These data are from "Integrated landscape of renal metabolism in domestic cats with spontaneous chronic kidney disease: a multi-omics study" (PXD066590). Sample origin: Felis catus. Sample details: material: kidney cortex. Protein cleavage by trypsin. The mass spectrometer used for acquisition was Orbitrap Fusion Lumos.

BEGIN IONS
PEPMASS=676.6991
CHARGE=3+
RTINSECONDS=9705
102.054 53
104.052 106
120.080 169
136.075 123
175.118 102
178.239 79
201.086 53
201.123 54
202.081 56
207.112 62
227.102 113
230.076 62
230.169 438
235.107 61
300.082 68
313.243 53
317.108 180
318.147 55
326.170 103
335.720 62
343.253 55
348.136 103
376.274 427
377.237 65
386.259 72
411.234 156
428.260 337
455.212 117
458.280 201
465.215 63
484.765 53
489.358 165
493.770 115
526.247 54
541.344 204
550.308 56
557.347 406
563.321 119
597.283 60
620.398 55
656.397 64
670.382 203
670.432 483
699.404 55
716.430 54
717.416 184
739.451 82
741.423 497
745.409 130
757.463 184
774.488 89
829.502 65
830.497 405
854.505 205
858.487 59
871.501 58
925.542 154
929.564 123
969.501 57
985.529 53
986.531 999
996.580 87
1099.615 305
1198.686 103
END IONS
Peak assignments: 175.118 y1 +R, 428.260 y4 +PGV, 541.344 y5 +I, 670.382 y6 +E, 741.423 y7 +A, 854.505 y8 +L, 925.542 y9 +A, 996.580 y10 +A, 235.107 b2 +FS, 465.215 b4 +MV, 411.234 y4-NH3, 348.136 b3-H2O, 207.112 a2, 318.147 SMV internal, 326.170 PEV internal, 455.212 PEVE internal, 526.247 PEVEA internal, 597.283 PEVEAA internal, 102.054 imm E, 104.052 imm M, 120.080 imm F
Likeliest peptide: FSMVLPEVEAALAEIPGVR (0.99)
Modifications: none; Elemental formula: C92H150N22O27S; Error: -0.3 ppm; Explained intensity: 31%; Cleavages seen: 10 of 18; From protein: Isochorismatase domain-containing protein 1 (ISOC1, A0ABI7Y884); Organism: Felis catus